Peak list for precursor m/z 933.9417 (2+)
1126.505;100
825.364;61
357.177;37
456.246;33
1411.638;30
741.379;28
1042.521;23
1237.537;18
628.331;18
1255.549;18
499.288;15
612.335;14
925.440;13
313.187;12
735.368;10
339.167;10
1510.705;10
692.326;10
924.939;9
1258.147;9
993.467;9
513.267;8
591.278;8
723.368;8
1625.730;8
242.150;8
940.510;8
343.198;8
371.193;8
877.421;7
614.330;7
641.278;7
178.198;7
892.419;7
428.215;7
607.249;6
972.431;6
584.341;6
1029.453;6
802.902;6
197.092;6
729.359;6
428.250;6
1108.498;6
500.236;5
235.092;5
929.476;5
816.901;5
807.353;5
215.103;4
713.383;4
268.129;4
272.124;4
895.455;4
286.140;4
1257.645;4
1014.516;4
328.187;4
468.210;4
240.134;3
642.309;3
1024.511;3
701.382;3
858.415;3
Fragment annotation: 235.09 is y2; 641.28 is y5; 825.36 is y7; 972.43 is y8; 1029.45 is y9; 1126.51 is y10; 1255.55 is y11; 1411.64 is y13; 1510.71 is y14; 1625.73 is y15; 877.42 is y16++; 242.15 is b2; 357.18 is b3; 456.25 is b4; 513.27 is b5; 612.34 is b6; 741.38 is b7; 895.46 is b9; 1042.52 is b10; 735.37 is b14++; 816.90 is b15++; 807.35 is y7-H2O; 1108.50 is y10-H2O; 1237.54 is y11-H2O; 339.17 is b3-H2O; 723.37 is b7-H2O; 1024.51 is b10-H2O; 858.42 is b16-H2O++; 428.25 is a4; 584.34 is a6; 713.38 is a7; 924.94 is parent-H2O++; 215.10 is int(DV); 268.13 is int(GVE-H2O); 272.12 is int(DVG); 286.14 is int(GVE); 313.19 is int(PSK); 343.20 is int(KDV); 371.19 is int(DVGV); 428.22 is int(PSKD); 591.28 is int(PSKDY); 614.33 is int(PGFPSK); 692.33 is int(PSKDYT); 925.44 is parent-H2O++ isotope
ID: [Acetyl]-AKDVGVEPGFPSKDYTD - almost certain
Modified residues: acetylation on the N-terminus; Matched intensity: 82%; Bonds covered: 13 of 16; Order taken from the database: P11-S12, K13-D14, T16-D17

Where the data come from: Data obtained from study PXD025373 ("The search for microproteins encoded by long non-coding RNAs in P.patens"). The origin of the sample is Physcomitrium patens. The workflow contained no protease digestion step. The spectra come from Q Exactive HF, and fragmentation was by HCD.